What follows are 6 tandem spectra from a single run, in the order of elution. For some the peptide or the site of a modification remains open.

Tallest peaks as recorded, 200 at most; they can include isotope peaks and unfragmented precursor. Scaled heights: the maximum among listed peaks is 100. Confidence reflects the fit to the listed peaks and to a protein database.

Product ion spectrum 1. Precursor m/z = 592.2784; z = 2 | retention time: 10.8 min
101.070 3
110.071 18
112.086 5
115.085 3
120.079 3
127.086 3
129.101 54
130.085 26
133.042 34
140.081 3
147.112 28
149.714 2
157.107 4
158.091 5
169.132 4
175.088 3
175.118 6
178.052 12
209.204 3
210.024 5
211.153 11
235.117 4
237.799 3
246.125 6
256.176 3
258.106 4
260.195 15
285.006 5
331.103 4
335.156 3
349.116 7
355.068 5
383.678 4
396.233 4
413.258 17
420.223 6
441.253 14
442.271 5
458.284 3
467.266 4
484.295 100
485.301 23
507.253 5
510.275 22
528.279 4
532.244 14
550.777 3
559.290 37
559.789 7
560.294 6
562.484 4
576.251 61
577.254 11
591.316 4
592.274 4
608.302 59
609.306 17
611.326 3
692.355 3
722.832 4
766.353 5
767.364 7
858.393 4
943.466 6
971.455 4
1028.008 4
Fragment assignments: no assignments
Match: unidentified
Observed mass: 1182.542 Da

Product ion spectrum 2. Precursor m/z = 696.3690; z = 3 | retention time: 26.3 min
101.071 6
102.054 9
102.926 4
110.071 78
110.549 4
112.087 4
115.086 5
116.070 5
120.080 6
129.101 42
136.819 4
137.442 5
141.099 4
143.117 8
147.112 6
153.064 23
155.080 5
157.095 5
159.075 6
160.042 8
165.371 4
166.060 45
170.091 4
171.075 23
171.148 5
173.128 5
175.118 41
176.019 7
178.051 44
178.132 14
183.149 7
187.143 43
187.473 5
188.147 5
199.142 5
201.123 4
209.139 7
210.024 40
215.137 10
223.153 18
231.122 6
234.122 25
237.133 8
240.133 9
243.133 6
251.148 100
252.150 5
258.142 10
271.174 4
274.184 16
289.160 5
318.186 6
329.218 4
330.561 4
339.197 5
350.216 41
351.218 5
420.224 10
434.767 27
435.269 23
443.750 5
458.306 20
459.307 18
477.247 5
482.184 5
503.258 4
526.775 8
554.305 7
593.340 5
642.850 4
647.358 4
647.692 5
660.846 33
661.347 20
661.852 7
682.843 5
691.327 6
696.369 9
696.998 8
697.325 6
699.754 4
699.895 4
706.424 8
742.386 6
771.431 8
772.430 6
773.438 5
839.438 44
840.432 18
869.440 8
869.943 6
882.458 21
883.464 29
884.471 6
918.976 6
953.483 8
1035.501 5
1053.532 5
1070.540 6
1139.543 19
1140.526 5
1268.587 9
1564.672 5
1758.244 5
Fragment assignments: no assignments
Match: unassigned
Observed mass: 2086.085 Da

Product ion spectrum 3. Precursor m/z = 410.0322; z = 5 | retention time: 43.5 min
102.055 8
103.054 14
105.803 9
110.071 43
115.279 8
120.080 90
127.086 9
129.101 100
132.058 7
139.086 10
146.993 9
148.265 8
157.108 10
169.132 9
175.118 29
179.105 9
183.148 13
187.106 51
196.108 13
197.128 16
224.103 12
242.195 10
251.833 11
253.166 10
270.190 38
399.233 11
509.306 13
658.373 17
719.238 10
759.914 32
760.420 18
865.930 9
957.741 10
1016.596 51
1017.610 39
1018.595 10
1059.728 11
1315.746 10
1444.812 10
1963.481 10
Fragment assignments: no assignments
Match: not identified
Observed mass: 2045.125 Da

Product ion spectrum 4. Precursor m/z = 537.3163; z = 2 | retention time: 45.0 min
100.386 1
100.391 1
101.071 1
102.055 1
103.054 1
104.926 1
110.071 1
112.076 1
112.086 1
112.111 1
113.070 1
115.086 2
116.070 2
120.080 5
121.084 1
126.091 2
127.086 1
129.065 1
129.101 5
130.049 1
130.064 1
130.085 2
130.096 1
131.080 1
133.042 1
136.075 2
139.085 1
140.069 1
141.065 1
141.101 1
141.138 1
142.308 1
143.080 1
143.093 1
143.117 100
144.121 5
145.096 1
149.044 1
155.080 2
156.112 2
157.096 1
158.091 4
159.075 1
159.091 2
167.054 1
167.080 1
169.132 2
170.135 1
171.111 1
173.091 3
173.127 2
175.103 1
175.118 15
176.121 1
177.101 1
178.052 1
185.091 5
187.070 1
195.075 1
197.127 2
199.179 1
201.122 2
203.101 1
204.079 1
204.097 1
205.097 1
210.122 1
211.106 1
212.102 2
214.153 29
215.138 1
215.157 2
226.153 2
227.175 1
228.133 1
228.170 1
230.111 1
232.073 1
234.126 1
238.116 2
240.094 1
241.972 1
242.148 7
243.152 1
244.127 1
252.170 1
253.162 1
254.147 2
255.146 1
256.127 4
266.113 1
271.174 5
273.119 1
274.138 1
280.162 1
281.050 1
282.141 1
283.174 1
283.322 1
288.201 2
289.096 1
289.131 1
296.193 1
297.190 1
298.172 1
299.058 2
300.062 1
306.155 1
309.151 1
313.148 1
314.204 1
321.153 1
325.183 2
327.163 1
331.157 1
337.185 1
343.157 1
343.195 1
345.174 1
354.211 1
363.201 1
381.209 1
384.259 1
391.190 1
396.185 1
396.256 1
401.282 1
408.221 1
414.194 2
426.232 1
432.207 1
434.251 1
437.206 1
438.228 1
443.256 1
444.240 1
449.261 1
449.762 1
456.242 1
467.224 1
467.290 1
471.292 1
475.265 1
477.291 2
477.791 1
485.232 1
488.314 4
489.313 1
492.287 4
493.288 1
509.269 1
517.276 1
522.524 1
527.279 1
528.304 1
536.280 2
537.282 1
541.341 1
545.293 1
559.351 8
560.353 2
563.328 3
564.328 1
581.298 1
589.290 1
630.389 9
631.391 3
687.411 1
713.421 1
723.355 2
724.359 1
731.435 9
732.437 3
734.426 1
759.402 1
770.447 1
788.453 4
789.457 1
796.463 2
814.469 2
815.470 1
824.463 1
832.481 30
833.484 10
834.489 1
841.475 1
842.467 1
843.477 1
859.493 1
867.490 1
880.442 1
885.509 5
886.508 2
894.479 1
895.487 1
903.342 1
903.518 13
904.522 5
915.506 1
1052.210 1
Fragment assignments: no assignments
Match: no peptide assigned
Observed mass: 1072.618 Da

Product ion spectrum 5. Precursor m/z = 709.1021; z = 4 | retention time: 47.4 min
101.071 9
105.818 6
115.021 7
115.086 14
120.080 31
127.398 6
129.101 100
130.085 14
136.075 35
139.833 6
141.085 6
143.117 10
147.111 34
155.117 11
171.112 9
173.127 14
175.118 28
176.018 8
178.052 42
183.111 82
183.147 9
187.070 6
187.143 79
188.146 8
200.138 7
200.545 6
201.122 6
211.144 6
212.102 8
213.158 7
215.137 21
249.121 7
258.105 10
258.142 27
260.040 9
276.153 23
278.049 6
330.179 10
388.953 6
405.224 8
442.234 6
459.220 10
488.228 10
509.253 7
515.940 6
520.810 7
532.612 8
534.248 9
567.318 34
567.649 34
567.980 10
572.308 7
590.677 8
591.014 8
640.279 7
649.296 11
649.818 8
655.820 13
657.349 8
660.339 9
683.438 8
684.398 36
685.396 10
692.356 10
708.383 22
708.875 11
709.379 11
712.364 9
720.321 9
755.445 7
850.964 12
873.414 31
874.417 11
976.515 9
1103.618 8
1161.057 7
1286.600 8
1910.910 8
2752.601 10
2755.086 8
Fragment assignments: no assignments
Match: no confident match
Observed mass: 2832.379 Da

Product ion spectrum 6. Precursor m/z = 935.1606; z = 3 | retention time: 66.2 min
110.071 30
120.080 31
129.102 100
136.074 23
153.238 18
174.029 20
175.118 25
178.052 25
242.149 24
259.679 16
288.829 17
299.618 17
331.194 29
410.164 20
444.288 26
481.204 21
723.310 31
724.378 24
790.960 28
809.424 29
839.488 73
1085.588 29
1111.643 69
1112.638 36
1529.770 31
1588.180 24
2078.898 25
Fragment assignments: no assignments
Match: unidentified
Observed mass: 2802.460 Da

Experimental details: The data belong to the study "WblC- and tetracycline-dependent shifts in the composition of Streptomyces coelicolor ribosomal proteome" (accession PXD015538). The sample analysed here came from Streptomyces coelicolor A3(2). Enzyme: trypsin. Which instrument and fragmentation? Q Exactive and HCD.